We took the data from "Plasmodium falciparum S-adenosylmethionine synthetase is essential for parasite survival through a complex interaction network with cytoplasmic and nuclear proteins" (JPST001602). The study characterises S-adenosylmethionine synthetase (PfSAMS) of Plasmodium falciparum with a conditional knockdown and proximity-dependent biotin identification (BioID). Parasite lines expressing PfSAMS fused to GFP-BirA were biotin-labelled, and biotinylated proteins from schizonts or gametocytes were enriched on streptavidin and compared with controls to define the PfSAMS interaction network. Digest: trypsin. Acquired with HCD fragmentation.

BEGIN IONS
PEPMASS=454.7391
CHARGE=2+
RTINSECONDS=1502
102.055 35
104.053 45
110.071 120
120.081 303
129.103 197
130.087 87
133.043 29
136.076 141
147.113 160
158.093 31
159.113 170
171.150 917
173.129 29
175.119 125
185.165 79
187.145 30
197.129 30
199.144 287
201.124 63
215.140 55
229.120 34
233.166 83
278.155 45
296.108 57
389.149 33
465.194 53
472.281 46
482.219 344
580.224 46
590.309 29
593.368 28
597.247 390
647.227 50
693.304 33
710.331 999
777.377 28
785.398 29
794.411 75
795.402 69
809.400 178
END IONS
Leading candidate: VVIDC[Carbamidomethyl]FR
How sure: 99%
Not ruled out: none
Theoretical neutral mass: 907.4586 Da
Mass error: +5.6 ppm
Share of listed intensity explained: 69%
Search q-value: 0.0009
Peaks accounted for: 175.119 -> y1, 482.219 -> y3, 597.247 -> y4, 710.331 -> y5, 809.400 -> y6, 199.144 -> b2, 158.093 -> y1-NH3, 465.194 -> y3-NH3, 580.224 -> y4-NH3, 693.304 -> y5-NH3, 171.150 -> a2, 201.124 -> int ID-CO, 229.120 -> int ID, 389.149 -> int IDC[Carbamidomethyl], 120.081 -> imm. F, 133.043 -> imm. C(cam)